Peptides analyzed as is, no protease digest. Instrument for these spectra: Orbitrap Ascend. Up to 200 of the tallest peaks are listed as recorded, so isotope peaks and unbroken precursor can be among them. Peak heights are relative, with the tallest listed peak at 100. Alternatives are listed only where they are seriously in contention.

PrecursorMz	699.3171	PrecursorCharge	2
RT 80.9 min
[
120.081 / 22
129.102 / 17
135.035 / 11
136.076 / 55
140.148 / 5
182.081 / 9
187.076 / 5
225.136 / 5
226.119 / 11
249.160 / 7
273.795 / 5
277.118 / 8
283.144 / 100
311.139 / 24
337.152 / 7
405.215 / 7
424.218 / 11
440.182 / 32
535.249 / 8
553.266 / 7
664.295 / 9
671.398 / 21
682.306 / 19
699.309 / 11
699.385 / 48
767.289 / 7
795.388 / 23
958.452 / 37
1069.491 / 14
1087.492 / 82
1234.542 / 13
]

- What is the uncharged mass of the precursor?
  In daltons, 1396.620, from (m/z − 1.00728) × 2.

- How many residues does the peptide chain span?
  Its length is 10 residues.

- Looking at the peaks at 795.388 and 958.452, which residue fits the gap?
  For a gap of 163.064, the match is tyrosine (Y), with residue mass 163.063.

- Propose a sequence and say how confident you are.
  YFEYIEENKY
Probability correct: 0.99
Other contenders: none

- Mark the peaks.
  120.081 -> imm. F, 136.076 -> imm. Y, 182.081 -> y1, 277.118 -> FE internal, 283.144 -> a2, 311.139 -> b2, 424.218 -> y3, 440.182 -> b3, 535.249 -> y4-H2O, 553.266 -> y4, 664.295 -> y5-H2O, 682.306 -> y5, 795.388 -> y6, 958.452 -> y7, 1069.491 -> y8-H2O, 1087.492 -> y8

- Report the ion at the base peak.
  mz=283.144; ion=a2; description=the first 2 residues (YF), charge 1+, minus CO